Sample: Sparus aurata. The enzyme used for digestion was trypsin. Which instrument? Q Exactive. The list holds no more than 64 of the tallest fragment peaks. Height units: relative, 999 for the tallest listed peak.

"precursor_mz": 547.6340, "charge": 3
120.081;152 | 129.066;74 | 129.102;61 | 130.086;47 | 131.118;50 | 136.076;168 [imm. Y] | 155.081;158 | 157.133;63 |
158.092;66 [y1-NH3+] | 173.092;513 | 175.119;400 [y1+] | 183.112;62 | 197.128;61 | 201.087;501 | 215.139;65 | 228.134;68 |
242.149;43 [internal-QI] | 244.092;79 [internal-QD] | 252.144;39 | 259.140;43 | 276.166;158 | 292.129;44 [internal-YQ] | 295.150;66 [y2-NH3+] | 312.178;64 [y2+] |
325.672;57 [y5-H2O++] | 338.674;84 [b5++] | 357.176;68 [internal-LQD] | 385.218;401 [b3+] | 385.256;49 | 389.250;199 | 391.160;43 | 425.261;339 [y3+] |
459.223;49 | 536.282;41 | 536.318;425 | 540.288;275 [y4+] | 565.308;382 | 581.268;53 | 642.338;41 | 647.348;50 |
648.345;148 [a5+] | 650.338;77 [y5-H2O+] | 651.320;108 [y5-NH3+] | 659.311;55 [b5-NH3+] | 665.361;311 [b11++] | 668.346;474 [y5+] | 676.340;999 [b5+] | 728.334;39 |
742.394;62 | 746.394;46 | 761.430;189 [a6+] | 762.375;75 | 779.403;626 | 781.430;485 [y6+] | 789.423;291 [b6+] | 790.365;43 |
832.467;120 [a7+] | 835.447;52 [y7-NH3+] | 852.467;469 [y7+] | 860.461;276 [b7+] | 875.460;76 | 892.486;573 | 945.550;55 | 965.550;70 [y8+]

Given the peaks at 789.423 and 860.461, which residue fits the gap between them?
A difference of 71.038 is observed; it matches alanine (A), residue mass 71.037.

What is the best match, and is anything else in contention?
RLDYQIALQDLHR
Assignment confidence: firm, 99%
Lower-ranked matches: none
Likely co-fragmented peptide: AELNEFLTR (2+, m/z 546.79): 201.087 [b2+], 276.166 [y2+], 389.250 [y3+], 536.318 [y4+], 779.403 [y6+], 892.486 [y7+]